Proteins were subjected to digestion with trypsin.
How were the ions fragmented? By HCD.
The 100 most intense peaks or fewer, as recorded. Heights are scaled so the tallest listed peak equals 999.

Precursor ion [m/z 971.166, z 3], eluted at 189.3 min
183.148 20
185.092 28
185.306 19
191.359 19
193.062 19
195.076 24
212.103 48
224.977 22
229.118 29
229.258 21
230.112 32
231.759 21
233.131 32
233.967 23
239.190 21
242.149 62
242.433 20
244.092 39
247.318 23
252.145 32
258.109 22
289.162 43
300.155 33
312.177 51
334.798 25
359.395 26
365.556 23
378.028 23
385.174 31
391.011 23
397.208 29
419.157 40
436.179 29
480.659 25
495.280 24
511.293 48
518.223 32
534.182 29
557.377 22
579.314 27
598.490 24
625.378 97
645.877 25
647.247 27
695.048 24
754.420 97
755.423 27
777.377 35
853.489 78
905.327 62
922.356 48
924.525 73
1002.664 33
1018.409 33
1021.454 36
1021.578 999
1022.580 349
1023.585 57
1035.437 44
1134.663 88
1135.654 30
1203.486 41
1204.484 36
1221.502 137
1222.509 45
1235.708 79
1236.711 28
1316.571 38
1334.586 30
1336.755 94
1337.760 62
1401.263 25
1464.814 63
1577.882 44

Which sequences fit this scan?
QDGYSNQEIADILQTTIPAVESLIHR
Estimated confidence: 99%

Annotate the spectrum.
QT-H2O internal 212.103; DI internal 229.118; QT internal 230.112; LQ internal 242.149; b2 244.092; QE internal 258.109; IAD internal 300.155; y2 312.177; PAVE internal 397.208; y9++ 511.293; b5-NH3 534.182; y5 625.378; b6-H2O 647.247; y6 754.420; y6 13C 755.423; y7 853.489; b8-NH3 905.327; b8 922.356; y8 924.525; b9-NH3 1018.409; y9 1021.578; y9 13C 1022.580; y9 13C2 1023.585; b9 1035.437; y10 1134.663; b11-H2O 1203.486; b11-H2O 13C 1204.484; b11 1221.502; b11 13C 1222.509; y11 1235.708; y11 13C 1236.711; b12-H2O 1316.571; b12 1334.586; y12 1336.755; y12 13C 1337.760; y13 1464.814